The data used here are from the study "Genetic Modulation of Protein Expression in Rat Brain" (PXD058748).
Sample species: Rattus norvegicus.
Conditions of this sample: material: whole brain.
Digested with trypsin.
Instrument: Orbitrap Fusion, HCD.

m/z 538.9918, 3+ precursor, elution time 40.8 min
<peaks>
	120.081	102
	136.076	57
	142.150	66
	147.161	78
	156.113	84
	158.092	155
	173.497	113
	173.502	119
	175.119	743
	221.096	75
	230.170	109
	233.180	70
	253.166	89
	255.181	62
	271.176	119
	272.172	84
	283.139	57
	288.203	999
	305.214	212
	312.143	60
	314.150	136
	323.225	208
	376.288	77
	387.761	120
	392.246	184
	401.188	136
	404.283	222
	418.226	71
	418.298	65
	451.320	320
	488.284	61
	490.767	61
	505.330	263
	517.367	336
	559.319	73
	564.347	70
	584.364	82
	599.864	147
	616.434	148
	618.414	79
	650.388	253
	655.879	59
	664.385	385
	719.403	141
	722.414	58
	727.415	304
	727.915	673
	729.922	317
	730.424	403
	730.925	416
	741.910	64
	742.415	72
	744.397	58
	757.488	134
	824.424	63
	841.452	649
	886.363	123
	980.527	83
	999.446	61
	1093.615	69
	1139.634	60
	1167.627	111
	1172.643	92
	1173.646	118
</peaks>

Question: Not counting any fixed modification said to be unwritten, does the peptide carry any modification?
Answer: The answer is yes: a TMTpro tag on the N-terminus.

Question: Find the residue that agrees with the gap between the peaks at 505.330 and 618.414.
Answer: The match is leucine or isoleucine (L/I): gap 113.084, residue mass 113.084.

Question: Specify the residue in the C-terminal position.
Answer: R, that is, arginine.

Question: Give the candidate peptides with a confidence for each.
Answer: [TMTpro]-SLLRPGQAAELR
Assignment confidence: confident, 99%

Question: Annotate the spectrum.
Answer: 175.119 y1, 288.203 y2, 488.284 y4, 559.319 y5, 744.397 y7, 841.452 y8, 392.246 b1, 505.330 b2, 618.414 b3, 387.761 b4++, 564.347 b8++, 599.864 b9++, 664.385 b10++, 158.092 y1-NH3, 271.176 y2-NH3, 824.424 y8-NH3, 980.527 y9-NH3, 490.767 y9-NH3++, 1093.615 y10-NH3, 757.488 b4-NH3, 655.879 b10-NH3++, 283.139 int(PGQ), 305.214 tag ion

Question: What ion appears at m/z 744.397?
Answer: The signal at m/z 744.397 corresponds to y7, namely the last 7 residues (GQAAELR), charge 1+.

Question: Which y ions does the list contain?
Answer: y1, y2, y4, y5, y7 and y8.

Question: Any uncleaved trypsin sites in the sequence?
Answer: None were missed.

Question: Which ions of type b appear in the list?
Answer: b1, b2, b3, b4, b8, b9 and b10.